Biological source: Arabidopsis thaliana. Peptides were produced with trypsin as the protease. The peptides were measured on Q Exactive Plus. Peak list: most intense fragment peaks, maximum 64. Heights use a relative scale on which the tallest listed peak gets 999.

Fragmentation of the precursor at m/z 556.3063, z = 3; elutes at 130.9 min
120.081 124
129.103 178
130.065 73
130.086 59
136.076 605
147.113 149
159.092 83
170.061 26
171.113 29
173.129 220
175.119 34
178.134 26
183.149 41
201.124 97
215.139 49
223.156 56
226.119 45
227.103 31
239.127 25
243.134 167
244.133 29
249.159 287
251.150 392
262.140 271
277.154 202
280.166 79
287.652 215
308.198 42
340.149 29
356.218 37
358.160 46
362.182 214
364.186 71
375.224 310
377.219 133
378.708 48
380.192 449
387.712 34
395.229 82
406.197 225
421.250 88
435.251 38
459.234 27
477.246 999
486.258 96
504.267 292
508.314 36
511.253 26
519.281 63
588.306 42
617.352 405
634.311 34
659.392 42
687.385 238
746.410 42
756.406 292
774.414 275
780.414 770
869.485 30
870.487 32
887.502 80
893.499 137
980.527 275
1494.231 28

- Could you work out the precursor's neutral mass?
  1665.897 Da, where the mass equals 3 times (m/z − 1.00728).

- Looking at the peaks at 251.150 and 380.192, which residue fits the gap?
  Between the peaks lies a gap of 129.042, matching glutamate (E), for which the residue mass is 129.043.

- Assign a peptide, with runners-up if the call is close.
  HLEPPLSIYLELDK [99%]

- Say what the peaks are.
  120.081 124 n/a
129.103 178 y1-H2O
130.065 73 n/a
130.086 59 y1-NH3
136.076 605 imm(Y)
147.113 149 y1
159.092 83 n/a
170.061 26 n/a
171.113 29 n/a
173.129 220 int. LS-CO
175.119 34 n/a
178.134 26 n/a
183.149 41 n/a
201.124 97 int. LS
215.139 49 int. LE-CO
223.156 56 a2
226.119 45 n/a
227.103 31 int. EP
239.127 25 b4++
243.134 167 int. LE
244.133 29 n/a
249.159 287 int. IY-CO
251.150 392 b2
262.140 271 y2
277.154 202 int. IY
280.166 79 n/a
287.652 215 b5++
308.198 42 int. PPL
340.149 29 int. ELD-H2O
356.218 37 int. LEL
358.160 46 int. ELD
362.182 214 b3-H2O
364.186 71 int. SIY
375.224 310 y3
377.219 133 n/a
378.708 48 b7-H2O++
380.192 449 b3
387.712 34 b7++
395.229 82 int. PPLS
406.197 225 int. YLE
421.250 88 n/a
435.251 38 b8-H2O++
459.234 27 b4-H2O
477.246 999 b4
486.258 96 y4-H2O
504.267 292 y4
508.314 36 int. PPLSI
511.253 26 n/a
519.281 63 int. IYLE
588.306 42 n/a
617.352 405 y5
634.311 34 n/a
659.392 42 a6
687.385 238 b6
746.410 42 n/a
756.406 292 b7-H2O
774.414 275 b7
780.414 770 y6
869.485 30 b8-H2O
870.487 32 b8-H2O iso1
887.502 80 b8
893.499 137 y7
980.527 275 y8
1494.231 28 n/a

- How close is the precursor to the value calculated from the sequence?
  The calculated value is m/z 556.3065, and the resulting error is -0.4 ppm.

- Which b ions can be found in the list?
  b2, b3, b4, b5, b6, b7 and b8.

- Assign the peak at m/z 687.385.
  The identity of the m/z 687.385 peak is b6: the first 6 residues (HLEPPL), charge 1+.